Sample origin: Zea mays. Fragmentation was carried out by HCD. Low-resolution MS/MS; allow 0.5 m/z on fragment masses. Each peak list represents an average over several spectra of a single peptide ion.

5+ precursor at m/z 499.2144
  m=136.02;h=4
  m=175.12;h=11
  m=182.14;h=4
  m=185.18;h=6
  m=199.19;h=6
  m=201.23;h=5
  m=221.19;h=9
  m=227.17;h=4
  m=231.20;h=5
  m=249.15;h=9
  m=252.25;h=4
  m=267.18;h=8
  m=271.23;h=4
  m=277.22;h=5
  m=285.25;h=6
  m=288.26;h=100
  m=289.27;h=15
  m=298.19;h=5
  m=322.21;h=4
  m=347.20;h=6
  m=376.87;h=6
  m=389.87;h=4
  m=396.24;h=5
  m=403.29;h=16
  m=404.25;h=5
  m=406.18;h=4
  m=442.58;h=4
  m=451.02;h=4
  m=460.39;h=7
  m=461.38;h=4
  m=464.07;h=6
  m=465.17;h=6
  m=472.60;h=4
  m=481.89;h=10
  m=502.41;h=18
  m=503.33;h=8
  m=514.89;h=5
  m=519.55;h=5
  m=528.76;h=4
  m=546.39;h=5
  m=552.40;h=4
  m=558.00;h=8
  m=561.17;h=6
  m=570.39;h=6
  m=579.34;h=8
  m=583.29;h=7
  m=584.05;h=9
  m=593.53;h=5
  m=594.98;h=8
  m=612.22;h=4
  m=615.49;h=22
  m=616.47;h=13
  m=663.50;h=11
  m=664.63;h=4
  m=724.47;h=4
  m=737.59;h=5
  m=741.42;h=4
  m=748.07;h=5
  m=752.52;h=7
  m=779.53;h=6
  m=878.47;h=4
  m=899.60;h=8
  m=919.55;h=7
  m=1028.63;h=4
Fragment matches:
mz,ion
175.12,y_1+ +R
288.26,y_2+ +L
403.29,y_3+ +D
502.41,y_4+ +V
615.49,y_5+ +L
752.52,y_6+ +H
899.60,y_7+ +F
1028.63,y_8+ +E
514.89,y_8++
663.50,y_10++ +C[Carbamidomethyl]H
579.34,y_13+++ +DM[Oxidation]F
271.23,y_2-NH3+
227.17,b_2-NH3+
404.25,y_3+ isotope
503.33,y_4+ isotope
Putative peptide: NEHM[Oxidation]TEDM[Oxidation]FC[Carbamidomethyl]HEFHLVDLR [firm, 99%]
Matched intensity: 44% | Bond coverage: 10 of 18 | Order not shown by the fragments: N1-E6, D7-F9, C10-H11